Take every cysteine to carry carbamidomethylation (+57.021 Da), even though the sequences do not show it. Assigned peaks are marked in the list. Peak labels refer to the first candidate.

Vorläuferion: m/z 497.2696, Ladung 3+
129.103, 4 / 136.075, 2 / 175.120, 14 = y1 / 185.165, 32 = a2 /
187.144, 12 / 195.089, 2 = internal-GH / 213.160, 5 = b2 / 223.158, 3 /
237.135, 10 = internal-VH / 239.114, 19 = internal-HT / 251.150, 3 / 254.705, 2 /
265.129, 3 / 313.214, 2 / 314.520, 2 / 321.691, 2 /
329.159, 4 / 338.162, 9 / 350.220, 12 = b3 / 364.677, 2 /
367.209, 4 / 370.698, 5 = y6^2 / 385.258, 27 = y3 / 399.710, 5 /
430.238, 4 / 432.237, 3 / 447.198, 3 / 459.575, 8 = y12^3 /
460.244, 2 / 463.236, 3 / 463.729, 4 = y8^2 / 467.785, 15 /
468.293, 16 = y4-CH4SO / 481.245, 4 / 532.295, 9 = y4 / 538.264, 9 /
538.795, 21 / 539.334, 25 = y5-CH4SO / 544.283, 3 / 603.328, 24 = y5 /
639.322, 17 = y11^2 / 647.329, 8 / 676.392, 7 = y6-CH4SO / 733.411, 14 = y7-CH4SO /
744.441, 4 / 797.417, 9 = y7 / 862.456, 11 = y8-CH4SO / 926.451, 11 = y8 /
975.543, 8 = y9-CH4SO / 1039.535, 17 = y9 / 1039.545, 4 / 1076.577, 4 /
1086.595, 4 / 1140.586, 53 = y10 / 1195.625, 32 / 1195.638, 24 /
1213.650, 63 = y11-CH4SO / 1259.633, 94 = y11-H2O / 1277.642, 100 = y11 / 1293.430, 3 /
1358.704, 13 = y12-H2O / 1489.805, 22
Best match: LVHTLEGHAM[+15.9949]PIR
Certainty: very high, 99%
Close rivals: none
Chemical formula: C65H108N20O18S; Monoisotopic mass: 1488.7871 Da; Matched intensity: 73%; Cleavages seen: 11 of 12; Observed mass: 1488.787 Da

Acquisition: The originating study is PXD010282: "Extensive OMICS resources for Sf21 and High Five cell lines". The study covers Spodoptera frugiperda and Trichoplusia ni. Sample details: strain: High Five; material: cells; extract: tryptic peptides, high pH reversed-phase prefractionated; method: MaxQuant Andromeda peak list, HCD FTMS. For digestion, trypsin was used. Fragment m/z values are singly charged equivalents where a charge could be assigned, and as recorded otherwise.